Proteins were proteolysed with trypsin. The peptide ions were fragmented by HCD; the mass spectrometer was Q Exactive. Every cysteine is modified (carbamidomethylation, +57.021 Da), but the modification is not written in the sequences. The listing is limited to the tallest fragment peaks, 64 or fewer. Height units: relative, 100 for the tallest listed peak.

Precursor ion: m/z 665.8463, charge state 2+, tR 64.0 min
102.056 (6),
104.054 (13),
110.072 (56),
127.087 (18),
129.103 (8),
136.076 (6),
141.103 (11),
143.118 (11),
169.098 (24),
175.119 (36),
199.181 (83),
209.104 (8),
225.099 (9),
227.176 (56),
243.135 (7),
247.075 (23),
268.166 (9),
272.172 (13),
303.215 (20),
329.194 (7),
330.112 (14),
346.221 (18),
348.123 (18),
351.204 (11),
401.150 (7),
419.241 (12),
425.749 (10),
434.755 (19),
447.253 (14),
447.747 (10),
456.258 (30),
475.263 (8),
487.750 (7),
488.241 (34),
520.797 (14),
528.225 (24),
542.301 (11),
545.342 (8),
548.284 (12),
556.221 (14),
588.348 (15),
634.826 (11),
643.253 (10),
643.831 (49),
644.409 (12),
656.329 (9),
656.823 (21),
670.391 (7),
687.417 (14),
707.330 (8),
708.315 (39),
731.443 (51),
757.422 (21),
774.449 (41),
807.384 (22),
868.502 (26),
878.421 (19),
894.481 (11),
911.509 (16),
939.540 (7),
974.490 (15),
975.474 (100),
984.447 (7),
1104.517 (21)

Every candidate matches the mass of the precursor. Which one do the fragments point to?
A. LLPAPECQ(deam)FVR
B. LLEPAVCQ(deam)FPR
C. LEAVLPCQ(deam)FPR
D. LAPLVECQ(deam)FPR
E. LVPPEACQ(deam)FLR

B, namely LLEPAVCQ(deam)FPR. How many b and y ions does each candidate match? 3 for A, 11 for B, 6 for C, 5 for D and 1 for E.

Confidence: confident, 99%
Ions assigned:
975.474: y8
199.181: a2
227.176: b2
708.315: y5
175.119: y1
488.241: y8++
807.384: y6
1104.517: y9
878.421: y7
272.172: y2
419.241: y3
548.284: y4
268.166: internal PAV
102.056: immonium E